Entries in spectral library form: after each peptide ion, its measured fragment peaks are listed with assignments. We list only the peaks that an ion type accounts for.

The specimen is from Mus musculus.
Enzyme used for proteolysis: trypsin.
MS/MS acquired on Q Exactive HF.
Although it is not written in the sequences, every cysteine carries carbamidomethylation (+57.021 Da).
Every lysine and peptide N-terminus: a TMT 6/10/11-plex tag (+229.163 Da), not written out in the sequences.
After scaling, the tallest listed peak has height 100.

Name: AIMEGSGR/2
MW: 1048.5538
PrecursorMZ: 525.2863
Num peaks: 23
102.055 5 immonium E
104.053 4 immonium M
112.087 14 immonium R-NH3
158.093 26 y1-NH3+
175.119 30 y1+
215.115 14 y2-NH3+
230.171 100 tag ion
273.213 22 a1+
301.208 34 b1+
302.146 3 y3-NH3+
318.111 3 int(MEG)
359.168 11 y4-NH3+
376.194 34 y4+
386.297 8 a2+
414.292 32 b2+
545.334 26 b3+
636.278 8 y6+
646.383 4 a4+
674.376 17 b4+
731.400 15 b5+
749.362 8 y7+
790.432 8 a6+
818.428 4 b6+
Reliability: 99%